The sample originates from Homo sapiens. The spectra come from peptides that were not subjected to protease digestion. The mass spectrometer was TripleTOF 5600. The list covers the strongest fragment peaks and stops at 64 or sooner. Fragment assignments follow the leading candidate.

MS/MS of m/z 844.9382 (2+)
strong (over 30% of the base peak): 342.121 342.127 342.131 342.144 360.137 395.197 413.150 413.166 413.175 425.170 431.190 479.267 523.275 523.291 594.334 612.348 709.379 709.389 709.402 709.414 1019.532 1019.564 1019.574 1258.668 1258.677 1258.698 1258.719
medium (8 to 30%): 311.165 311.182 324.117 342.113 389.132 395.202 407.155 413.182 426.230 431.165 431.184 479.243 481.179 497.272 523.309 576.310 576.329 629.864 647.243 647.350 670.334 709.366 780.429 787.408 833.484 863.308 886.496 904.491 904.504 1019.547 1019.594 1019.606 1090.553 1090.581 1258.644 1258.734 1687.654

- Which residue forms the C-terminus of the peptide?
  Proline, P.

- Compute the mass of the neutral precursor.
  1687.862 Da, calculated as (m/z − 1.00728) × 2.

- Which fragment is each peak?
  y(6) at 612.348 | y(7) +P at 709.389 | y(8) +A at 780.429 | y(9)^2 +A at 426.230 | y(11) +PA at 1019.547 | y(12) +A at 1090.581 | y(14) +PA at 1258.677 | y(14)^2 at 629.864 | b(3) +(ac)-SET at 360.137 | b(4) +A at 431.184 | b(17)^2 at 787.408 | y(5)-H2O at 497.272 | y(6)-H2O at 594.334 | y(9)-H2O at 833.484 | y(10)-H2O at 904.491 | b(3)-H2O at 342.131 | b(4)-H2O at 413.166 | internal-PPAE at 395.197 | internal-PAAPAA at 479.267 | internal-PPAEK at 523.291

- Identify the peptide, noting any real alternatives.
  (ac)-SETAPAAPAAAPPAEKAP (confidence 99%)